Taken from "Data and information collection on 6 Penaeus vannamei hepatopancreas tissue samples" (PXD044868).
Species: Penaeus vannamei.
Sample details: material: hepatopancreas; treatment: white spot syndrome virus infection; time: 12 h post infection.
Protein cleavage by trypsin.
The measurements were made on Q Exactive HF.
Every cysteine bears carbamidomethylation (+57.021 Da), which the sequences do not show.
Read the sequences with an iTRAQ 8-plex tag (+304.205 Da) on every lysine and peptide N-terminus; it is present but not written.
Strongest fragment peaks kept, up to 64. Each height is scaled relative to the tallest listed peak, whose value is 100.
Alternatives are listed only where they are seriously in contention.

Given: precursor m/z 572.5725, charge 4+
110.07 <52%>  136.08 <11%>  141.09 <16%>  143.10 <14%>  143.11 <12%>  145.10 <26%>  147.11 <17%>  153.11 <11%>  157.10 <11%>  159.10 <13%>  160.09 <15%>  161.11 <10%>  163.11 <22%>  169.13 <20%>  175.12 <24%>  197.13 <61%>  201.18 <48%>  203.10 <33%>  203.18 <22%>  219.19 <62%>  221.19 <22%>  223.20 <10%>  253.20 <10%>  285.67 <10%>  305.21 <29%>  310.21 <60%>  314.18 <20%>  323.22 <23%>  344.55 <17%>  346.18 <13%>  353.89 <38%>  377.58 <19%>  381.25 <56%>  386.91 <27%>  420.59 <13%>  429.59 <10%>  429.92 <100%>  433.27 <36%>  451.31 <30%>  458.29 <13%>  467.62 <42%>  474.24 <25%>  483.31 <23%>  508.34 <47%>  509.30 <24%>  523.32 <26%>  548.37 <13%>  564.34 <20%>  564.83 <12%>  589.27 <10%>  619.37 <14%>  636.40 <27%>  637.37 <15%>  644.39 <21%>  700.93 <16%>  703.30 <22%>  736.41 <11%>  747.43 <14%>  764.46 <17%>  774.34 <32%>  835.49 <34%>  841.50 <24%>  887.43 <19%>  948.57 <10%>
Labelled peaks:
175.12,y1 +R
346.18,y3 +GN
474.24,y4 +Q
589.27,y5 +D
703.30,y6 +N
774.34,y7 +A
887.43,y8 +I
433.27,b1 +Q
285.67,b2(2+) +H
314.18,b3(2+) +G
353.89,b4(3+) +K
386.91,b5(3+) +V
644.39,b6(2+) +E
429.92,b6(3+)
700.93,b7(2+) +I
467.62,b7(3+)
841.50,b10-NH3(2+)
110.07,immonium H
305.21,whole tag
ID: QHGKVEIIANDQGNR (confident, 99%)
PTMs: only the fixed ones; Molecular formula: C83[13C]14H163N31[15N]2O30; Calculated mass: 2286.2654 Da; Cleavages seen: 13 of 14; Residues the ladder does not order: G13-N14